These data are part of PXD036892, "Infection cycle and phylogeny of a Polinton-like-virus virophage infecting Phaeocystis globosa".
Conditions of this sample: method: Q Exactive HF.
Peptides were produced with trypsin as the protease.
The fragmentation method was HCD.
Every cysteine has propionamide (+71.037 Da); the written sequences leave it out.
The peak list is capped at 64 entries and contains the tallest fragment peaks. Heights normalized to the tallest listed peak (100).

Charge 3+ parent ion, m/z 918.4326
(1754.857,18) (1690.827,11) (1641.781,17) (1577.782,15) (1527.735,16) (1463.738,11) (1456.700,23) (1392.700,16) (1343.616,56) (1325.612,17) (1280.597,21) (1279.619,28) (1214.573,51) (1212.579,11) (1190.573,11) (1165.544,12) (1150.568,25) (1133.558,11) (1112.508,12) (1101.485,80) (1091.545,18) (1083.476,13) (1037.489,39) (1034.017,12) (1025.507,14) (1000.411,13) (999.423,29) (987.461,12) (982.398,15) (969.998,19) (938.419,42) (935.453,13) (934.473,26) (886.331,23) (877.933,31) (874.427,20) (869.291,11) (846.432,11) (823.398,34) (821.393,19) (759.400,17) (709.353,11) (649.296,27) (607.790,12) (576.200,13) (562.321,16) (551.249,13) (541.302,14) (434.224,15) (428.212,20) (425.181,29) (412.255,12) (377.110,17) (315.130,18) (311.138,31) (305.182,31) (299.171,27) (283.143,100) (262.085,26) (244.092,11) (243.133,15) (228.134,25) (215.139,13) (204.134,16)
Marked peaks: 204.134 y2, 305.182 y3, 434.224 y4, 562.321 y5, 709.353 y6, 823.398 y7, 938.419 y8, 1101.485 y9, 551.249 y9++, 1214.573 y10, 607.790 y10++, 1343.616 y11, 1456.700 y12, 1527.735 y13, 1641.781 y14, 821.393 y14++, 1754.857 y15, 877.933 y15++, 934.473 y16++, 969.998 y17++, 1034.017 y18++, 1091.545 y19++, 311.138 b2, 425.181 b3, 886.331 b7, 999.423 b8, 1112.508 b9, 759.400 y7-CH4SO, 874.427 y8-CH4SO, 1037.489 y9-CH4SO, 1083.476 y9-H2O, 1150.568 y10-CH4SO, 1279.619 y11-CH4SO, 1325.612 y11-H2O, 1392.700 y12-CH4SO, 1463.738 y13-CH4SO, 1577.782 y14-CH4SO, 1025.507 y18-NH3++, 982.398 b8-NH3, 283.143 a2, 215.139 internal LE-CO, 228.134 internal LN, 243.133 internal LE, 244.092 internal DQ, 262.085 internal NM(+15.99), 299.171 internal LNA, 315.130 internal DQA, 377.110 internal NM(+15.99)D, 412.255 internal AILN, 428.212 internal DQAI
Leading candidate: YFNM(+15.99)DQAILNALEIYDNM(+15.99)KETGK
Certainty: 99%
Runners-up: none
Modified residues: oxidation on M4 and oxidation on M18
Theoretical neutral mass: 2752.2724 Da
Error: +1.3 ppm
Share of listed intensity explained: 86%
Source protein: UDP-galactopyranose mutase C-terminal domain-containing protein (PANT1444_LOCUS14182, A0A7S0EXE5)
Measured neutral mass: 2752.276 Da
Order not fixed by the main ion series: Y1-F2, G22-K23